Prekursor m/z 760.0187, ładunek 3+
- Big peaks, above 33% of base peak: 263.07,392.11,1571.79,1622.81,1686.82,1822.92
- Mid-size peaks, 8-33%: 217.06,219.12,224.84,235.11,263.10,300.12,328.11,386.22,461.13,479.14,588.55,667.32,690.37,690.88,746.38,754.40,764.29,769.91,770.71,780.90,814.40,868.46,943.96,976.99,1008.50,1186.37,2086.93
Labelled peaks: {"1571.79": "y13", "1686.82": "y14", "943.96": "y16(2+)", "1008.50": "y17(2+)", "263.07": "b2", "392.11": "b3", "479.14": "b4", "1622.81": "y14-CH4SO", "328.11": "b3-CH4SO", "461.13": "b4-H2O", "2086.93": "b18-NH3"}
Proposed sequence: M[Oxidation]DESIDQALAM[Oxidation]PVEEQQRR
Confidence in the match: 90%
Molecular formula: C91H152N28O36S2; Monoisotopic mass: 2277.0365 Da; Explained intensity: 55%; Backbone bonds with an ion: 5 of 18; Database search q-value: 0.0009; Observed mass: 2277.034 Da

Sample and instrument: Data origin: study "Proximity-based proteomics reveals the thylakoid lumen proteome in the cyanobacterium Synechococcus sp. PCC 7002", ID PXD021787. The study covers Synechococcus sp. and Picosynechococcus sp. PCC 7002. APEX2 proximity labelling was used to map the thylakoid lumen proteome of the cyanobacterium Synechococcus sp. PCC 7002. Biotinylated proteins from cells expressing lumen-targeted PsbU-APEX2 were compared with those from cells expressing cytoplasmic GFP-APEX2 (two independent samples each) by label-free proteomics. In vivo biotin-phenol/H2O2 labelling, bead-beating lysis in RIPA buffer, streptavidin bead enrichment, on-bead trypsin digestion, STAGE-tip desalting; nanoLC on BEH C18 with a 160 min gradient, Q Exactive HF-X top-12 DDA; MaxQuant LFQ. Digestion was done with trypsin. Which instrument? Q Exactive HF-X. Where isotope peaks gave a fragment's charge, it was converted to its singly charged m/z.